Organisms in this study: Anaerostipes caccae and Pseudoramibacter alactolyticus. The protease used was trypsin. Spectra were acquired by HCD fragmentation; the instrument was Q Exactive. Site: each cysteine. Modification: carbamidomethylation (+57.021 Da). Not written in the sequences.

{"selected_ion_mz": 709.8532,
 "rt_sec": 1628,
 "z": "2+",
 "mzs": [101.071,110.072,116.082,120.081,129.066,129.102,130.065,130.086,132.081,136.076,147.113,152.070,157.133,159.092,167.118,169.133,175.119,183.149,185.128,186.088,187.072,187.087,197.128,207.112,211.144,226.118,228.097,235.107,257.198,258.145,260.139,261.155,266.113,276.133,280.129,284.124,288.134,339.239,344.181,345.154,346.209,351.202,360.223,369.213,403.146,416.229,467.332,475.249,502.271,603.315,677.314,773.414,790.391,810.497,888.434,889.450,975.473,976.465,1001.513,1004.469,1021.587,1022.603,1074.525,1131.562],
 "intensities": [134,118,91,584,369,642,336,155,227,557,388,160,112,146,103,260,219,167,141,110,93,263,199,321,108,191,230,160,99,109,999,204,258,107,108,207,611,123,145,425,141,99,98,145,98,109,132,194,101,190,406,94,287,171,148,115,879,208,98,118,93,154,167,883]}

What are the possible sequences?
TWGVGQISDEAQK (very strong)

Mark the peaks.
101.07: immonium Q
129.10: y1-H2O
130.09: y1-NH3
147.11: y1
159.09: immonium W
258.15: y2-NH3
260.14: a2
288.13: b2
345.15: b3
346.21: y3
403.15: internal SDEA
475.25: y4
677.31: y6
790.39: y7
975.47: y9
1131.56: y11

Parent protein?
Methionine aminopeptidase (map, E6MHK4, Pseudoramibacter alactolyticus), residues 109 to 121.

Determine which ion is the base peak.
You are looking at a2 at m/z 260.139, which corresponds to the first 2 residues (TW), charge 1+, minus CO.

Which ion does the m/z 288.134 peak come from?
The peak at m/z 288.134 belongs to b2, i.e. the first 2 residues (TW), charge 1+.